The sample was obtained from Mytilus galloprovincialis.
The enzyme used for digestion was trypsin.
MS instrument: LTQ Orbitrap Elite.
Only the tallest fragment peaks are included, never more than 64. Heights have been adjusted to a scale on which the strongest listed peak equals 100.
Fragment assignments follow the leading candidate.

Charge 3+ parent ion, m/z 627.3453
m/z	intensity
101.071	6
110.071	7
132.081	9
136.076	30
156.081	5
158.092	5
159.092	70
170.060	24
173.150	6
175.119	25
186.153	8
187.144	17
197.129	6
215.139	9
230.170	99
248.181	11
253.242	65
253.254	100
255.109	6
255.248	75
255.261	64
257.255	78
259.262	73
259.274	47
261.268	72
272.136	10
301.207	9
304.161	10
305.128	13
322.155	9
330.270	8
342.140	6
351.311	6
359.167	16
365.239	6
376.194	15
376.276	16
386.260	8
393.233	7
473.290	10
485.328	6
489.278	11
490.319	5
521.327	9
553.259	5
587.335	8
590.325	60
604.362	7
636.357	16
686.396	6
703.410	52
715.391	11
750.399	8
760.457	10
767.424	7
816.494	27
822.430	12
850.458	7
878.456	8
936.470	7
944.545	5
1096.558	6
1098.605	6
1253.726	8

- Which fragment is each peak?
  y1 +R: 175.119
y3 +SN: 376.194
y4 +I: 489.278
y5 +T: 590.325
y6 +I: 703.410
y7 +L: 816.494
y8 +Q: 944.545
b4: 822.430
b5 +N: 936.470
y1-NH3: 158.092
y2-NH3: 272.136
y3-NH3: 359.167
a2: 322.155
int K[TMT6plex]DN: 587.335
int YK[TMT6plex]D: 636.357
int K[TMT6plex]DNQ: 715.391
int YK[TMT6plex]DN: 750.399
imm. Q: 101.071
imm. Y: 136.076
imm. W: 159.092
intact tag: 230.170

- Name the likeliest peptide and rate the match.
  {"WYK[TMT6plex]DNQLITISNR": "confident"}

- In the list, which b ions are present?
  b4 and b5.

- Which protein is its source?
  Obscurin-RhoGEF (MGAL_10B050380, A0A8B6D3Z8), residues 1439 to 1451.

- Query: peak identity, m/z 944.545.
  m/z 944.545 is identified as y8, representing the last 8 residues (QLITISNR), charge 1+.